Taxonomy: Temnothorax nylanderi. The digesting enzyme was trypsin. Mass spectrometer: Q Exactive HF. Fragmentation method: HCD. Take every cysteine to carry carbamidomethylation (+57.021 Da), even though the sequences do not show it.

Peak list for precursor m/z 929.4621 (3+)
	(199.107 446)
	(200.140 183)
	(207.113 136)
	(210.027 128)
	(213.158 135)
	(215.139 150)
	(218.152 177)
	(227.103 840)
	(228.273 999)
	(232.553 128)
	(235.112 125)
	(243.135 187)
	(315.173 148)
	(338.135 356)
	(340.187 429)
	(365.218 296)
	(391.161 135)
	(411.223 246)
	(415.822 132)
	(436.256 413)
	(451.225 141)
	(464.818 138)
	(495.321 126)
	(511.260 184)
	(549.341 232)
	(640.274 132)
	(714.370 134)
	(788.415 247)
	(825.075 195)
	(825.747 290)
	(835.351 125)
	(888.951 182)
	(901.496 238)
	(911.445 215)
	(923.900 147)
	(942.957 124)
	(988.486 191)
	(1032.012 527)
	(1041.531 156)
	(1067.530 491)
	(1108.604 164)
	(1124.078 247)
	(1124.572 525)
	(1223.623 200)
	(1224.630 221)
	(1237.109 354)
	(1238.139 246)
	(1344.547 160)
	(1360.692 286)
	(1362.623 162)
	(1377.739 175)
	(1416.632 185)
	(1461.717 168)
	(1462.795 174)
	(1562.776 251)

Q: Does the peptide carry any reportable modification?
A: No.

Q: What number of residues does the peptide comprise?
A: Number of residues: 27.

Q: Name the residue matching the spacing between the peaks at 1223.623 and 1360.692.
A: They sit 137.069 apart, and that matches histidine (H) (residue mass 137.059).

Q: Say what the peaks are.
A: y2 +AK (218.152), y3 +F (365.218), y4 +A (436.256), y5 +I (549.341), y11 (1108.604), y12 +D (1223.623), y13 +H (1360.692), y14 +T (1461.717), y15 +T (1562.776), y19(2+) (988.486), y20(2+) +S (1032.012), y21(2+) +A (1067.530), y22(2+) +L (1124.078), y24(2+) +PE (1237.109), y24(3+) (825.075), b4 (411.223), b12 (1224.630), y2-H2O (200.140), internal IEP (340.187), y22(2+) isotope (1124.572)

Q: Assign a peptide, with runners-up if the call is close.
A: AIEPELASAENVTTHDSSTNGLIAFAK
ID confidence: 0.90
Runners-up: none